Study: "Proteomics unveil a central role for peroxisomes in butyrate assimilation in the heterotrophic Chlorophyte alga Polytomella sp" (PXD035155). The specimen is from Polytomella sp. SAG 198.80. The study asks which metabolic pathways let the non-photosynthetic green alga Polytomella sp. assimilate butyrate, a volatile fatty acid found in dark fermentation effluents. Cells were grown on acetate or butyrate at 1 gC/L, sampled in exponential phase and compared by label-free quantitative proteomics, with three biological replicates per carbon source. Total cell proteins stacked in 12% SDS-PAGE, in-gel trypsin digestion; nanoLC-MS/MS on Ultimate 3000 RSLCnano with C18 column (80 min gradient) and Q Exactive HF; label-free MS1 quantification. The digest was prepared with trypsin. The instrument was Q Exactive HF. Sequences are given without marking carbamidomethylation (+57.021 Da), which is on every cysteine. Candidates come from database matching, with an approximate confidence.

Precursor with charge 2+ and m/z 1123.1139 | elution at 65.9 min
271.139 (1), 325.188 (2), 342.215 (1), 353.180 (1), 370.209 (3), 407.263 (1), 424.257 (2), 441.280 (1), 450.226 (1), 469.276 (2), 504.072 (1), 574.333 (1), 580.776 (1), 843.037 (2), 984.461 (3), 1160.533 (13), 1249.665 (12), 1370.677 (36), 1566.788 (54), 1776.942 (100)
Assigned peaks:
| m/z | ion |
|---|---|
| 271.139 | internal GVN |
| 353.180 | b4-NH3 |
| 370.209 | b4 |
| 407.263 | internal VPIP |
| 441.280 | a5 |
| 469.276 | b5 |
| 1160.533 | y9 |
| 1370.677 | y11 |
| 1566.788 | y13 |
| 1776.942 | y15 |
Possible identities:
#1 VGVNVPIPVPLPYFSFTGWR, 90%
Mods: none
Calculated mass: 2244.2095 Da
Precursor mass error: +1.6 ppm
Explained intensity: 89%
Cleavages seen: 5 of 19
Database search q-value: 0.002
Measured neutral mass: 2244.213 Da
Cleavage: one end was not made by the enzyme
Order not shown by the fragments: V1-N4, P6-I7, P8-V9, P10-L11, P12-R20